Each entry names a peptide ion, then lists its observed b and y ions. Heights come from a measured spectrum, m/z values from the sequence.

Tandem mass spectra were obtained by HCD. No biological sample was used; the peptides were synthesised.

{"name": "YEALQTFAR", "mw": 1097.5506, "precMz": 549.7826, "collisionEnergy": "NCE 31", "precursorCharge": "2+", "mz": [175.119,246.156,293.113,364.150,393.224,468.251,494.272,605.293,622.331,735.415,806.452,935.495], "RelativeIntensity": [44,5,59,29,7,2,35,3,41,45,100,27], "ion": ["y1","y2","b2","b3","y3","y8++","y4","b5","y5","y6","y7","y8"]}

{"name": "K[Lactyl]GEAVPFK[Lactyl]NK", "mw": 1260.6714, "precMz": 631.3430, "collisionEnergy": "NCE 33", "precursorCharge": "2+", "mz": [147.113,258.145,261.156,387.187,458.225,461.272,531.285,557.293,608.340,705.393,801.414,804.461,875.499,1004.541,1061.563], "RelativeIntensity": [10,25,10,39,31,16,2,6,7,100,2,16,12,6,14], "ion": ["y1","b2","y2","b3","b4","y3","y9++","b5","y4","y5","b7","y6","y7","y8","y9"]}

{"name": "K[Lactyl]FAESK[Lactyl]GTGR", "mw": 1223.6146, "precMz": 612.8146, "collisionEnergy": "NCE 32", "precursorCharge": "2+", "mz": [175.119,232.140,333.188,348.192,390.210,419.229,548.271,590.326,677.358,806.400,835.420,877.437,1024.506], "RelativeIntensity": [26,5,4,24,22,18,4,11,33,27,1,100,25], "ion": ["y1","y2","y3","b2","y4","b3","b4","y5","y6","y7","b6","y8","y9"]}

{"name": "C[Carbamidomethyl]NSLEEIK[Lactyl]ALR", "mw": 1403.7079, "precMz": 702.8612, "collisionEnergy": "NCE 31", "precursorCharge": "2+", "mz": [175.119,288.203,359.240,401.245,465.766,523.745,559.356,672.440,801.483,930.525,1043.609,1130.642,1244.684], "RelativeIntensity": [58,11,30,4,2,1,44,28,45,100,39,46,4], "ion": ["y1","y2","y3","y6++","y7++","b8++","y4","y5","y6","y7","y8","y9","y10"]}

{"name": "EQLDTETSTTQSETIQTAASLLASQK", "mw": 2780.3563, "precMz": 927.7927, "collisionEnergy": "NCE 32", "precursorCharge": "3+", "mz": [147.113,258.108,273.666,275.171,362.203,371.193,433.241,486.219,495.285,546.325,659.409,666.380,716.310,746.441,774.417,817.357,817.478,838.447,888.515,904.389,989.563,1005.437,1033.534,1106.485,1117.621,1148.579,1230.705,1234.543,1326.664,1331.753,1450.618,1460.796,1547.828,1551.666], "RelativeIntensity": [35,72,1,16,54,30,84,9,3,48,26,1,5,63,6,18,100,7,72,32,80,4,2,8,94,4,21,9,2,26,3,3,3,1], "ion": ["y1","b2","y5++","y2","y3","b3","y4","b4","y10++","y5","y6","y13++","b6","y7","y15++","b7","y8","y16++","y9","b8","y10","b9","y20++","b10","y11","y22++","y12","b11","y25++","y13","b13","y14","y15","b14"]}

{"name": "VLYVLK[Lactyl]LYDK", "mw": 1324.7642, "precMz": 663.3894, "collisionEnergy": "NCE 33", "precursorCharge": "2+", "mz": [147.113,213.160,262.140,376.223,425.203,426.247,475.292,538.287,738.403,788.492,851.487,950.556,1113.619,1226.703], "RelativeIntensity": [13,67,18,39,37,3,7,47,54,2,89,60,100,12], "ion": ["y1","b2","y2","b3","y3","y6++","b4","y4","y5","b6","y6","y7","y8","y9"]}

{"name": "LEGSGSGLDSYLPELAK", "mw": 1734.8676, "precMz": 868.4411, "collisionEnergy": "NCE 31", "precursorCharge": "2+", "mz": [147.113,218.150,243.134,331.234,460.277,557.329,588.262,670.413,701.346,747.378,833.477,920.509,1035.536,1148.620,1205.641,1292.673,1493.748,1622.791], "RelativeIntensity": [16,20,37,22,7,100,8,26,3,13,20,48,39,6,9,5,6,2], "ion": ["y1","y2","b2","y3","y4","y5","b7","y6","b8","y15++","y7","y8","y9","y10","y11","y12","y15","y16"]}

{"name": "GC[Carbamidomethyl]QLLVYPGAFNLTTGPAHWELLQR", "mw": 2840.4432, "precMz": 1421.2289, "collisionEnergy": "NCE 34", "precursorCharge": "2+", "mz": [175.119,218.059,303.178,346.118,416.262,459.202,529.346,572.286,658.388,671.354,834.418,844.468,981.526,1004.524,1086.055,1149.616,1206.638,1307.686,1408.733,1521.817,1635.820,1635.860,1782.929,1853.966,1910.987], "RelativeIntensity": [25,24,13,100,8,90,27,46,18,28,12,28,26,36,18,28,54,38,38,18,17,17,13,6,8], "ion": ["y1","b2","y2","b3","y3","b4","y4","b5","y5","b6","b7","y6","y7","y18++","y19++","y9","y10","y11","y12","y13","b15","y14","y15","y16","y17"]}

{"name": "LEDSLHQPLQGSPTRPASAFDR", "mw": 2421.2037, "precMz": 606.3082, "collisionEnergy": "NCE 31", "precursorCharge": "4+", "mz": [175.119,219.111,243.134,348.172,358.161,412.201,421.214,445.193,460.241,460.727,510.765,517.269,558.277,559.291,595.283,602.807,622.319,631.318,660.013,666.321,689.024,695.336,695.347,727.366,751.889,752.376,763.373,770.380,800.416,823.394,864.445,919.474,920.447,932.974,1033.531,1161.590], "RelativeIntensity": [47,1,50,5,6,9,6,8,2,7,5,9,5,36,8,21,32,89,2,5,3,80,80,40,6,17,20,20,100,12,12,1,1,6,3,1], "ion": ["y1","y3++","b2","b6++","b3","b7++","y12+++","b4","y8++","b8++","y9++","b9++","b5","y10++","y5","y11++","y17+++","y12++","y18+++","y6","y19+++","b6","y13++","y20+++","y14++","b14++","y7","y21+++","y15++","b7","y16++","y8","b8","y17++","b9","b10"]}

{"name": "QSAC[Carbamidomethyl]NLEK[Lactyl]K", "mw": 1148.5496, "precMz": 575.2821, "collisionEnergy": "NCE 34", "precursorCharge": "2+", "mz": [147.113,216.098,287.135,347.229,476.271,589.356,703.398], "RelativeIntensity": [38,16,24,100,35,32,48], "ion": ["y1","b2","b3","y2","y3","y4","y5"]}

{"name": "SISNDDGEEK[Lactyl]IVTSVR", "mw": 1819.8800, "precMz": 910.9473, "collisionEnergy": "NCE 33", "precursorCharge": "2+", "mz": [175.119,201.123,274.187,288.155,361.219,462.267,517.225,561.336,674.420,874.536,947.359,1003.578,1132.621,1189.642,1304.669,1419.696,1533.739,1620.771], "RelativeIntensity": [47,90,10,9,40,100,5,90,65,47,11,71,27,87,50,40,15,47], "ion": ["y1","b2","y2","b3","y3","y4","b5","y5","y6","y7","b9","y8","y9","y10","y11","y12","y13","y14"]}

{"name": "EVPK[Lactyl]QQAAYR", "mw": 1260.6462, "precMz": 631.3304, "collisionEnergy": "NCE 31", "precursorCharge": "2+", "mz": [175.119,229.118,326.171,338.182,409.219,468.749,480.257,517.275,526.287,566.809,608.315,736.374,782.404,853.441,924.479,936.490,1033.542,1132.611], "RelativeIntensity": [6,8,1,3,4,5,6,100,1,1,9,26,1,1,1,10,36,1], "ion": ["y1","b2","b3","y2","y3","y7++","y4","y8++","b4","y9++","y5","y6","b6","b7","b8","y7","y8","y9"]}